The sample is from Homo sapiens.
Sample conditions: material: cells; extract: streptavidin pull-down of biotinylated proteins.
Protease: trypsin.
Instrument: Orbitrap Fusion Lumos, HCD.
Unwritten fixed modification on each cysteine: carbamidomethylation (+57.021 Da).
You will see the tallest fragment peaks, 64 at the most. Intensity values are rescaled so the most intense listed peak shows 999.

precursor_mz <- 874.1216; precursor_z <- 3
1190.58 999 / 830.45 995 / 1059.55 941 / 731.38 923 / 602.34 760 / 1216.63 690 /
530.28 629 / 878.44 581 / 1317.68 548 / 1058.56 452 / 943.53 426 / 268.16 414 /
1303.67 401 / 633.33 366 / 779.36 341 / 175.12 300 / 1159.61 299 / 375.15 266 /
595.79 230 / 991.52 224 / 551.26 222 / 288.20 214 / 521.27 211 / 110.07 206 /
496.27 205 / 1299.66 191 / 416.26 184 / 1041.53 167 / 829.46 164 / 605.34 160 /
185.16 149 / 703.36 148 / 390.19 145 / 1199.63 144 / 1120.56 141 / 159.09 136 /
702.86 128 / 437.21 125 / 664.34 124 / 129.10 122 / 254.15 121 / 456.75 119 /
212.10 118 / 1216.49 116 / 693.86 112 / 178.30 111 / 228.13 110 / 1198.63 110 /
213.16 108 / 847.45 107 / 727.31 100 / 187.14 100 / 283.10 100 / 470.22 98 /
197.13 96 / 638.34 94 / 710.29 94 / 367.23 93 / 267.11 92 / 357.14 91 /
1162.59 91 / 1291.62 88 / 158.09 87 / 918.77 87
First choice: (+26.02)-LQVEHPVTEMITGTDLVEWQLR, probability 0.80
Assigned peaks:
1190.58 999 <b10> / 830.45 995 <y6> / 1059.55 941 <b9> / 731.38 923 <y5> / 602.34 760 <y4> / 1216.63 690 <y10> /
530.28 629 <b9^2> / 878.44 581 <?> / 1317.68 548 <y11> / 1058.56 452 <y8> / 943.53 426 <y7> / 268.16 414 <b2> /
1303.67 401 <b11> / 633.33 366 <b5> / 779.36 341 <?> / 175.12 300 <y1> / 1159.61 299 <y9> / 375.15 266 <internal TGTD> /
595.79 230 <b10^2> / 991.52 224 <?> / 551.26 222 <?> / 288.20 214 <y2> / 521.27 211 <b9-18^2> / 110.07 206 <imm. H> /
496.27 205 <b4> / 1299.66 191 <y11-18> / 416.26 184 <y3> / 1041.53 167 <b9-18> / 829.46 164 <b7> / 605.34 160 <a5> /
185.16 149 <internal LV-28> / 703.36 148 <b12^2 M+1> / 390.19 145 <?> / 1199.63 144 <?> / 1120.56 141 <?> / 159.09 136 <imm. W> /
702.86 128 <b12^2> / 437.21 125 <?> / 664.34 124 <?> / 129.10 122 <?> / 254.15 121 <?> / 456.75 119 <b8-18^2> /
212.10 118 <?> / 1216.49 116 <?> / 693.86 112 <b12-18^2> / 178.30 111 <?> / 228.13 110 <internal QV> / 1198.63 110 <?> /
213.16 108 <internal LV> / 847.45 107 <?> / 727.31 100 <?> / 187.14 100 <?> / 283.10 100 <?> / 470.22 98 <?> /
197.13 96 <internal PV> / 638.34 94 <?> / 710.29 94 <?> / 367.23 93 <b3> / 267.11 92 <internal EH> / 357.14 91 <?> /
1162.59 91 <a10> / 1291.62 88 <?> / 158.09 87 <y1-17> / 918.77 87 <?>